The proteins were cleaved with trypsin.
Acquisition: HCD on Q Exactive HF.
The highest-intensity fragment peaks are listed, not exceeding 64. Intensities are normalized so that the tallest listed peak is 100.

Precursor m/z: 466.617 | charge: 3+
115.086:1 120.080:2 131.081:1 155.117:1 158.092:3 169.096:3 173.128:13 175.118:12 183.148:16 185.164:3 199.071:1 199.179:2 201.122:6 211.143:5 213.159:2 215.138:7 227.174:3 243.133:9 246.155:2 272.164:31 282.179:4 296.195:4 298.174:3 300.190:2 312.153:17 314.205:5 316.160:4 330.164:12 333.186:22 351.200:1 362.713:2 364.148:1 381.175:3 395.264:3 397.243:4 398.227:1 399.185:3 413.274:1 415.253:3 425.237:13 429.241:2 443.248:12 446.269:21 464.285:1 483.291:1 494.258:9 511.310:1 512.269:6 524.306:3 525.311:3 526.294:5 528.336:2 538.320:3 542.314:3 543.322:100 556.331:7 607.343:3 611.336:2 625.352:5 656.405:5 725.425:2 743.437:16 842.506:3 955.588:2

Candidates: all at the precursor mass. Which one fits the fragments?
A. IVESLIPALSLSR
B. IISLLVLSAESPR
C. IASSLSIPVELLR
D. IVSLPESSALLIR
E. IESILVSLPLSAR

IESILVSLPLSAR, choice E.

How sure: 99%
Assignments:
mz,ion
175.118,y(1) +R
246.155,y(2) +A
333.186,y(3) +S
446.269,y(4) +L
543.322,y(5) +P
272.164,y(5)++
656.405,y(6) +L
743.437,y(7) +S
842.506,y(8) +V
955.588,y(9) +L
243.133,b(2) +IE
330.164,b(3) +S
443.248,b(4) +I
556.331,b(5) +L
158.092,y(1)-NH3
316.160,y(3)-NH3
429.241,y(4)-NH3
525.311,y(5)-H2O
526.294,y(5)-NH3
725.425,y(7)-H2O
312.153,b(3)-H2O
425.237,b(4)-H2O
538.320,b(5)-H2O
215.138,a(2)
415.253,a(4)
528.336,a(5)
173.128,internal SI-CO
183.148,internal LP-CO
185.164,internal LV-CO
199.179,internal IL-CO
201.122,internal SI
211.143,internal LP
213.159,internal LV
227.174,internal IL
282.179,internal LVS-H2O
296.195,internal SIL-H2O
298.174,internal SLP
300.190,internal LVS
314.205,internal SIL
397.243,internal VSLP
413.274,internal SILV